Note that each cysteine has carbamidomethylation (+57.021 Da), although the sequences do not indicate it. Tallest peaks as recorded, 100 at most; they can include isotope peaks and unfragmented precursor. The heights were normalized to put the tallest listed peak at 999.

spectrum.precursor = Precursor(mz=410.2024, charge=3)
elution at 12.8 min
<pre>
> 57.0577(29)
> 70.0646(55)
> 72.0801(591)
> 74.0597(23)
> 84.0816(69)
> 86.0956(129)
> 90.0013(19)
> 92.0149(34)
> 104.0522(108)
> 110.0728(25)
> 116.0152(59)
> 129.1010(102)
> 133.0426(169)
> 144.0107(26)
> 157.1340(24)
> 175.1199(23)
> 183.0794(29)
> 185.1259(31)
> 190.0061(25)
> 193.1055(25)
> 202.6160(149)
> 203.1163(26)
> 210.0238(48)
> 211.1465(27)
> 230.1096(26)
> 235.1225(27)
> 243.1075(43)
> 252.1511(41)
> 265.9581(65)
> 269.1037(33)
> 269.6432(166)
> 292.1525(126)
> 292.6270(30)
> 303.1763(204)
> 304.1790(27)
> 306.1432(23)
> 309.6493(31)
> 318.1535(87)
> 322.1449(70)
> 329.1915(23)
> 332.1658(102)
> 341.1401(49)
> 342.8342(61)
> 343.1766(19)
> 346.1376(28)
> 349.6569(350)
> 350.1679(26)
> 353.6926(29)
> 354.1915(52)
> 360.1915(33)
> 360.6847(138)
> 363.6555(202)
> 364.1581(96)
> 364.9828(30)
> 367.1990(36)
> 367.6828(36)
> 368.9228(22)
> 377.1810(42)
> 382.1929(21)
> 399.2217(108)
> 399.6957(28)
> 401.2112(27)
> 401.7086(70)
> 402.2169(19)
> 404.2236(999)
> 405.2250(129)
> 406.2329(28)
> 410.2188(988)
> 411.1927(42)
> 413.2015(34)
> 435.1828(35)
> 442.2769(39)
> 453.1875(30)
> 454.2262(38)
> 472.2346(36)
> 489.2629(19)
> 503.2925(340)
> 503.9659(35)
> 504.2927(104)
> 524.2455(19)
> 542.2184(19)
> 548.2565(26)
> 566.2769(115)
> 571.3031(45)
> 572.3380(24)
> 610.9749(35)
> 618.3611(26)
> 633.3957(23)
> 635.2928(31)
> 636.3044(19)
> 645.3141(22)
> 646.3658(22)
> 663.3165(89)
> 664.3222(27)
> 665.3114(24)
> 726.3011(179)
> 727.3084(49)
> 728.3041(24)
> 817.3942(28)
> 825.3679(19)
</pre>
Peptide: SPHMLCVTQR
Posterior probability: 0.99
Modified residues: only the fixed ones
Formula: C50H85N17O15S2
Error: +0.1 ppm
Taxon: Equus caballus
Neutral mass: 1227.585 Da
Order not shown by the fragments: S1-H3
Ions assigned: 70.0646 -> imm. P | 72.0801 -> imm. V | 74.0597 -> imm. T | 86.0956 -> imm. L/I | 104.0522 -> imm. M | 110.0728 -> imm. H | 133.0426 -> imm. C(cam) | 175.1199 -> y1 | 202.6160 -> y3^2 | 203.1163 -> y3^2 M+1 | 252.1511 -> y4^2 | 269.1037 -> int(HM) | 303.1763 -> y2 | 304.1790 -> y2 M+1 | 322.1449 -> b3 | 332.1658 -> y5^2 | 363.6555 -> b6^2 | 364.1581 -> b6^2 M+1 | 404.2236 -> y3 | 405.2250 -> y3 M+1 | 435.1828 -> b4-H2O | 453.1875 -> b4 | 454.2262 -> y7^2 | 503.2925 -> y4 | 504.2927 -> y4 M+1 | 542.2184 -> int(HMLC) | 548.2565 -> b5-H2O | 566.2769 -> b5 | 645.3141 -> y5-H2O | 663.3165 -> y5 | 664.3222 -> y5 M+1 | 726.3011 -> b6 | 727.3084 -> b6 M+1 | 825.3679 -> b7

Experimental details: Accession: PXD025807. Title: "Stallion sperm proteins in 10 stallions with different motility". Sample from Equus caballus. The enzyme used for digestion was trypsin. Fragmentation was done with CID.